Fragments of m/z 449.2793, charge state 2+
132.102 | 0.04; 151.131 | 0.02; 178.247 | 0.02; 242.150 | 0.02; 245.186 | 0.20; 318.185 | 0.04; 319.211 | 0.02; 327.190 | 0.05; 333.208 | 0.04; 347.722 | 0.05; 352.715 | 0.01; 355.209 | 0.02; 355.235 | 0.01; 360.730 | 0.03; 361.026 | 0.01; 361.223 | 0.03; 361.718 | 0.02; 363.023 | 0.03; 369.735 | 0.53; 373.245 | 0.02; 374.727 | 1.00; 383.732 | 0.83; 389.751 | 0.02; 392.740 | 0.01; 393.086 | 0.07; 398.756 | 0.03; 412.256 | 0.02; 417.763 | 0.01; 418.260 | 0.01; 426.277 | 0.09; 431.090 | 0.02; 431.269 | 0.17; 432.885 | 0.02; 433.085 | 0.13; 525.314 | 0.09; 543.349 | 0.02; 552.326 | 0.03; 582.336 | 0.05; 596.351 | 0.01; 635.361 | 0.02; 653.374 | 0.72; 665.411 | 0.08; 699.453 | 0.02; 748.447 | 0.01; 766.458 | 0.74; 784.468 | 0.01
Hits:
1. TPRGLGALL [0.99]
Mods: none
Molecular formula: C40H72N12O11
Intensity explained: 73%
From protein: Adhesion G protein-coupled receptor G3 (ADGRG3, Q86Y34)
Protein positions: 3-11
Neutral mass: 896.544 Da
What each peak is: 132.102 y1; 242.150 internal LGA; 245.186 y2; 318.185 b7-18^2+; 327.190 b7^2+; 355.209 b3; 355.235 y4-18; 373.245 y4; 374.727 b8-18^2+; 383.732 b8^2+; 398.756 y8^2+; 525.314 b5; 543.349 y6; 552.326 internal PRGLGA; 582.336 b6; 635.361 b7-18; 653.374 b7; 699.453 y7; 748.447 b8-18; 766.458 b8

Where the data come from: The sample material stems from Homo sapiens. Experimental condition: material: CD34-enriched hematopoietic progenitor cells from mobilized blood; clinical group: benign (no hematological malignancy); extract: HLA class I peptides (W6/32 immunoaffinity); method: nano-LC-MS/MS, Orbitrap Fusion Lumos, CID, positive. The peptides were measured without protease digestion. The peptide ions were fragmented by CID.